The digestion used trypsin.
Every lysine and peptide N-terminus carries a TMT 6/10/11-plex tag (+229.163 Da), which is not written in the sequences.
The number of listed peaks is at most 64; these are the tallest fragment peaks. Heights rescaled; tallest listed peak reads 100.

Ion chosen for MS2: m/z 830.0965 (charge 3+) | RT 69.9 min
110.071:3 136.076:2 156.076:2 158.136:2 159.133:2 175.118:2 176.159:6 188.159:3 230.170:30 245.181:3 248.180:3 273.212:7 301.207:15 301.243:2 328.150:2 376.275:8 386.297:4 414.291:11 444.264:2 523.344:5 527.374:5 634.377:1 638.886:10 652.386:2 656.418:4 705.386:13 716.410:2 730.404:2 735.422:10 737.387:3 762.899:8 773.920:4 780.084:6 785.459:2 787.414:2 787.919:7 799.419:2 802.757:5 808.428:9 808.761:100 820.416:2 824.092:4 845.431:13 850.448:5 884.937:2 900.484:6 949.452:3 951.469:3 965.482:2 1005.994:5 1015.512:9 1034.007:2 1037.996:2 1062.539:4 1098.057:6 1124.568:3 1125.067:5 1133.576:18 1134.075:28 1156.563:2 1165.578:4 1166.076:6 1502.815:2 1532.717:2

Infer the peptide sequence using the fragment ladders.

Taking the precursor at m/z 830.0965 with its charge of 3+, we get a neutral mass of 2487.268 Da.

y-ion ladder, read starting at the C-terminus, from H2O plus a proton (19.018):
y1 376.275: +357.257 = K(+229.16)
y2 523.344: +147.069 = F
y3 652.386: +129.042 = E
y4 799.419: +147.033 = M(+15.99)
From the final y ion to the whole peptide (MH+): 1688.86 = an unresolved gap

The b ions, taken from the N-terminus, build up from a proton (1.007):
b1 301.207: +300.200 = A with the terminal +229.16
b2 414.291: +113.084 = L/I
b3 527.374: +113.083 = L/I
b4 656.418: +129.044 = E
b5 785.459: +129.041 = E
b6 900.484: +115.025 = D
b7 1015.512: +115.028 = D

Joining the ladders at b 1015.512 and y 799.419: 674.35 = an unresolved gap

Partial sequence: ALLEEDD(674.35 Da)M(ox)EFK. Read L as L or I.

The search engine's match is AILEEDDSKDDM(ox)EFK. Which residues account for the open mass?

- SK(tmt)DD: calculated 674.344, observed 674.35
Whole peptide: calculated 2487.266 Da, measured 2487.268.

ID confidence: near certain, 99%
Annotation: whole tag (230.170) | a1 (273.212) | b1 (301.207) | y1 (376.275) | a2 (386.297) | b2 (414.291) | y2 (523.344) | b3 (527.374) | y3-H2O (634.377) | y3 (652.386) | b4 (656.418) | y8-CH4SO++ (705.386) | b9++ (730.404) | y4-CH4SO (735.422) | y8++ (737.387) | b5 (785.459) | b10++ (787.919) | y4 (799.419) | parent-CH4SO+++ (808.761) | parent-H2O+++ (824.092) | b11++ (845.431) | y5-CH4SO (850.448) | b6 (900.484) | y6-CH4SO (965.482) | y13-CH4SO++ (1005.994) | b7 (1015.512) | y13++ (1037.996)